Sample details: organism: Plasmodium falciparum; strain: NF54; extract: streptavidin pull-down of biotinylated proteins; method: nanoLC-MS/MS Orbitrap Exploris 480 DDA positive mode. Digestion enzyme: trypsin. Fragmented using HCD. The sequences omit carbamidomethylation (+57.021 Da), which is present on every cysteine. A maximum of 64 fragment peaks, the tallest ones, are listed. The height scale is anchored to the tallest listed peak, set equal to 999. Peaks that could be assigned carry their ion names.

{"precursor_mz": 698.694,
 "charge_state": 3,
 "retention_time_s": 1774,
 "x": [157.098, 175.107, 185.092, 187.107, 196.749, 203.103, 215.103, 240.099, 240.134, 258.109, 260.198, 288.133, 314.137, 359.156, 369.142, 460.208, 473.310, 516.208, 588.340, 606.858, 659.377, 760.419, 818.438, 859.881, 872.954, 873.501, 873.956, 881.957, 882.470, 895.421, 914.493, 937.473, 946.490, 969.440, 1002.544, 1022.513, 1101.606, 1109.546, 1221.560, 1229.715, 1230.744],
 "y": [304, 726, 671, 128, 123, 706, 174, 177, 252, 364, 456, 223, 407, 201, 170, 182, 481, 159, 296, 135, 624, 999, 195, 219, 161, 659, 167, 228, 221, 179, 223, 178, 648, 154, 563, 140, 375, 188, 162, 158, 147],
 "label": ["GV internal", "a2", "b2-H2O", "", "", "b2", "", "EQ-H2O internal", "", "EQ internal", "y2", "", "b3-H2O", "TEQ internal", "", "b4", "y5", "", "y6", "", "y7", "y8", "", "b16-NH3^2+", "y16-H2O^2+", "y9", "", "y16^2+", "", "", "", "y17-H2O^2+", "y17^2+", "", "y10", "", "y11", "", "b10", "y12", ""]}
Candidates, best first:
1) TTEQEFEKVELTADGGVIK [secure, 99%]
Chemical formula: C91H148N22O34
Calculated monoisotopic mass: 2093.0528 Da
Matched intensity: 77%
Bond coverage: 12 of 18
Neutral mass: 2093.060 Da
Order not fixed by the main ion series: E5-E7, G15-V17, I18-K19